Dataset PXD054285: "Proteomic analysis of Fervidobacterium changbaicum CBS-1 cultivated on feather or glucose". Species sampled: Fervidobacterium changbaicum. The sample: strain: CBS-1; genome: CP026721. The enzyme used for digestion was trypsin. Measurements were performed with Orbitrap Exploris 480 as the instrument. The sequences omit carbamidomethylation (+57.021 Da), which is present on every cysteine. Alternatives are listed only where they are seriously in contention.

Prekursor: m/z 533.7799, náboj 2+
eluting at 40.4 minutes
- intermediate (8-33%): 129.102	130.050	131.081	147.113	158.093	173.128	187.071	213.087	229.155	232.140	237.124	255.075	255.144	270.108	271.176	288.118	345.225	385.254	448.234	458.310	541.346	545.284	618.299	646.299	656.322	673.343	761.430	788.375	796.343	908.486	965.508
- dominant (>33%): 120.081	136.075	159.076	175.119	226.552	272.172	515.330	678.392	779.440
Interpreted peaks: 175.12 (y1) | 345.23 (y3) | 458.31 (y4) | 515.33 (y5) | 678.39 (y6) | 779.44 (y7) | 908.49 (y8) | 965.51 (y9) | 159.08 (b2) | 288.12 (b3) | 158.09 (y1-NH3) | 761.43 (y7-H2O) | 270.11 (b3-H2O) | 131.08 (a2) | 187.07 (int. GE) | 136.08 (imm Y)
Peptide call: TGETYGIAVR (prob. 99%)
Chemical formula: C46H75N13O16 | Mass error: -0.2 ppm | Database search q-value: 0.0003 | Protein: Basic amino acid ABC transporter substrate-binding protein (CBS1_03555, A0ABX5QR36) | Observed mass: 1065.545 Da | Termini: one end was not made by the enzyme